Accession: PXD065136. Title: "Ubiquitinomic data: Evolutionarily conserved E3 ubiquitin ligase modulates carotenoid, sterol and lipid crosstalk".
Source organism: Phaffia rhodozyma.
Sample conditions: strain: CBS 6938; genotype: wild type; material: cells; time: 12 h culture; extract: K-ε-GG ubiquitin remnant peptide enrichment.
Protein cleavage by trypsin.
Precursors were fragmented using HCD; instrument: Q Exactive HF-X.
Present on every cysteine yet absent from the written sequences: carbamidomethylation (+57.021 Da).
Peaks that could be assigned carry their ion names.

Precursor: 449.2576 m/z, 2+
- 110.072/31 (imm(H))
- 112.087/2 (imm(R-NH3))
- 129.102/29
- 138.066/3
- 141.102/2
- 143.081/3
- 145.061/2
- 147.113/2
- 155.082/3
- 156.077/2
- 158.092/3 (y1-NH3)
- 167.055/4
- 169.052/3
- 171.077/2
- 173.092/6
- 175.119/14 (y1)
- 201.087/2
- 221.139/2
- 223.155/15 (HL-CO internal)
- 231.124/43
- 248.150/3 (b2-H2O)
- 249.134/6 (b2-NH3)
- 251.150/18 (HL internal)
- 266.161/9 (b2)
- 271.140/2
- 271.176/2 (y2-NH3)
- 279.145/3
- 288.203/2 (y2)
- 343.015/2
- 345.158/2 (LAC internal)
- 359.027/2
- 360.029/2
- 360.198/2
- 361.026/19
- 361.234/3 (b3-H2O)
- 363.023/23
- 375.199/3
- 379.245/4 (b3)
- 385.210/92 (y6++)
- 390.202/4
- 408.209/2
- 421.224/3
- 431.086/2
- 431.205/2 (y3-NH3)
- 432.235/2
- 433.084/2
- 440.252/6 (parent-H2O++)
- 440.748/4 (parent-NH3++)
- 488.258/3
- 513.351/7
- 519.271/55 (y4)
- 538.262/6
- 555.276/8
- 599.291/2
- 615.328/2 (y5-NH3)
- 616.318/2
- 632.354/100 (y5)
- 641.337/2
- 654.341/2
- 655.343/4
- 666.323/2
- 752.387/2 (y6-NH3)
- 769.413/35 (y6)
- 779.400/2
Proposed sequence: KHLACLR
Est. probability: 98%
Modifications: only the fixed ones | Elemental formula: C38H68N14O9S | Precursor mass error: -0.9 ppm | Bond coverage: 5 of 6 | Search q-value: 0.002 | Protein's organism: Phaffia rhodozyma | Observed mass: 896.501 Da | Stretches of unproven order: A4-C5